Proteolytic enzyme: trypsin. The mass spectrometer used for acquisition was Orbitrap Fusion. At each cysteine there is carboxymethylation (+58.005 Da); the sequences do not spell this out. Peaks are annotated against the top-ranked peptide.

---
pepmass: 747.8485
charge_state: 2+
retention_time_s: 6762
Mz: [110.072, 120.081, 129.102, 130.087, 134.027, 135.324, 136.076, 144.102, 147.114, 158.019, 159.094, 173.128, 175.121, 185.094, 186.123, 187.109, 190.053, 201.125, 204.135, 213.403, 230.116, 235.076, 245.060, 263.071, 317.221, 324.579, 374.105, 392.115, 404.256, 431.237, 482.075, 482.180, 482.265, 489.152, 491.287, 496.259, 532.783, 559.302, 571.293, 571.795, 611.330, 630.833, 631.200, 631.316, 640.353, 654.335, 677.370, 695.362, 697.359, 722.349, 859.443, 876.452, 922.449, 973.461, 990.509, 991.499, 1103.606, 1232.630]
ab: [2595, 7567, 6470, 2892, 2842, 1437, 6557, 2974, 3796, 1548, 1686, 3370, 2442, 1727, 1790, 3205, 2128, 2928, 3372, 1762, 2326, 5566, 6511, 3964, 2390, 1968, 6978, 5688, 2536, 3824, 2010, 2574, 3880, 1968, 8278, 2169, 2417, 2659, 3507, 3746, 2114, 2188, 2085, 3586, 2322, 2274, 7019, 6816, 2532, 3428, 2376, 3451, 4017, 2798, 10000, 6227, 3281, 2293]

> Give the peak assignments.
mz,ion
129.102,y1-H2O+
130.087,y1-NH3+
134.027,a1+
147.114,y1+
159.094,imm. W
173.128,internal SL-CO
186.123,y2-H2O+
187.109,y2-NH3+
201.125,internal SL
204.135,y2+
235.076,a2+
245.060,b2-H2O+
263.071,b2+
317.221,y3+
374.105,b3-H2O+
392.115,b3+
404.256,y4+
491.287,y5+
677.370,y6+
859.443,y8-NH3+
876.452,y8+
990.509,y9+
1103.606,y10+
1232.630,y11+

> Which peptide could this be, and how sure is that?
CTELNQAWSSLGK - confident, 99%

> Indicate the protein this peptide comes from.
Spectrin alpha chain, non-erythrocytic 1 (SPTAN1, Q13813), residues 1314 to 1326.

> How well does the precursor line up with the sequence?
We calculate m/z 747.8483, so the error is +0.3 ppm.